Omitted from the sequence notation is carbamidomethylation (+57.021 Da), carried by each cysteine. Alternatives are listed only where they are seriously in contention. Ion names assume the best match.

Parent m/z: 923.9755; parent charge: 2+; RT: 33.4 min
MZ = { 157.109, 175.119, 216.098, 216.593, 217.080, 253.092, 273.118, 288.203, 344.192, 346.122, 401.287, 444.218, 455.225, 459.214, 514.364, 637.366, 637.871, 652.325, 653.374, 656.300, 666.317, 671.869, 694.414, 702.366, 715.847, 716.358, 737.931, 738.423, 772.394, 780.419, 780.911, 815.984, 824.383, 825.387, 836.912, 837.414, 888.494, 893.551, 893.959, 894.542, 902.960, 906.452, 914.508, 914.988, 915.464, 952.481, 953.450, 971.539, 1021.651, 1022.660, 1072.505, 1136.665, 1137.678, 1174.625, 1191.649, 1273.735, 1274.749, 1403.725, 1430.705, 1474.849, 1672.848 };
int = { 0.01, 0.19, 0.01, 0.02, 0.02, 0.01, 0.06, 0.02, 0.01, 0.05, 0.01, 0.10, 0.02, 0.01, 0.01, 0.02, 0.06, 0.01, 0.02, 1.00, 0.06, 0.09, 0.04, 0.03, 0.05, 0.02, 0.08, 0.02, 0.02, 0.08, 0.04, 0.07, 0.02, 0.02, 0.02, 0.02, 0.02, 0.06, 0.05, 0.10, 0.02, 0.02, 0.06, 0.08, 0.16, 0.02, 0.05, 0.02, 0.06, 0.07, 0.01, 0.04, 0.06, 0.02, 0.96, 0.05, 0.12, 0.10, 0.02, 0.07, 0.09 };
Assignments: 175.12 y1+ +R, 653.37 y5+, 1191.65 y10+, 1403.73 y12+ +PD, 702.37 y12++, 780.42 y13++ +R, 444.22 b4+, 656.30 b6+ +PD, 824.38 b8+ +PA, 666.32 b12++, 1430.71 b13+ +V, 715.85 b13++, 772.39 b14++ +L, 1672.85 b15+ +E, 836.91 b15++, 157.11 y1-H2O+, 1174.63 y10-NH3+, 915.46 parent-NH3++, 837.41 b15++ iso1
Peptide: SAERPDPAEQLHVLER
Confidence: 99%
Mods: none
Elemental formula: C78H127N25O27
Calculated mass: 1845.9333 Da
Mass error: +1.7 ppm
Share of listed intensity explained: 63%
Order not shown by the fragments: S1-E3, P5-D6, P7-A8, E9-L11
Looks chimeric with: SQGVSIHDKHIEIIIR (2+, m/z 923.02): 216.10 b2+, 273.12 b3+, 288.20 y2+, 401.29 y3+, 893.55 y7+, 952.48 b9+, 1021.65 y8+, 1273.74 y10+

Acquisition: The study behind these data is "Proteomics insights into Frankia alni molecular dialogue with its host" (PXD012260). The specimen is from Frankia alni ACN14a. Conditions of this sample: strain: ACN14a. Protease: trypsin. Instrument: Q Exactive.